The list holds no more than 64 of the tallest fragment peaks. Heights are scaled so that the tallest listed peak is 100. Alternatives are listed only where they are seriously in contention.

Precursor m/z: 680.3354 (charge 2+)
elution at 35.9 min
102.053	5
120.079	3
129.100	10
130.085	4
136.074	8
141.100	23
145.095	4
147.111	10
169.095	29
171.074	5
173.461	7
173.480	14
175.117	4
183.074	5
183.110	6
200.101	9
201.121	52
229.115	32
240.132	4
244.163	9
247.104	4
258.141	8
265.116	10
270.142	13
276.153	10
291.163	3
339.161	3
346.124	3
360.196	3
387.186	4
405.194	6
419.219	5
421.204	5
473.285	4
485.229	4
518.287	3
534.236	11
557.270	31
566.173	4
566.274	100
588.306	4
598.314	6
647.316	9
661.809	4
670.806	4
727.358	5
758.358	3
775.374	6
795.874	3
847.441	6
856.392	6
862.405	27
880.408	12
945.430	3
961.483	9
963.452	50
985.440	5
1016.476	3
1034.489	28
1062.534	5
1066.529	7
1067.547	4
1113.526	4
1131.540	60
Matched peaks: y1 at 147.11, y2 at 276.15, y3 at 405.19, y4 at 534.24, y5 at 647.32, y6 at 775.37, y7 at 862.41, y8 at 963.45, y9 at 1034.49, y10 at 1131.54, y10^2+ at 566.27, b2 at 229.12, y1-H2O at 129.10, y1-NH3 at 130.09, y2-H2O at 258.14, y3-H2O at 387.19, y9-H2O at 1016.48, y10-H2O at 1113.53, y10-H2O^2+ at 557.27, a2 at 201.12, internal PA-CO at 141.10, internal PA at 169.10, internal PAT at 270.14, internal PATSQ at 485.23, internal PATSQI at 598.31, Imm-E at 102.05
Proposed peptide: VEPATSQIEEEK
Probability correct: 99%
Other possibilities: none in contention
Modified residues: none | Molecular formula: C57H94N14O24 | Error: -0.2 ppm | Intensity explained: 72% | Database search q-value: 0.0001 | Neutral mass: 1358.656 Da | Stretches of unproven order: V1-E2

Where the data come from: Taxonomy: Labeo rohita. Sample conditions: material: intestine tissue; treatment: vehicle (PBS injection); time: 48 hours post infection. Proteins were proteolysed with trypsin. Fragment spectra were generated by HCD and measured on Orbitrap Fusion.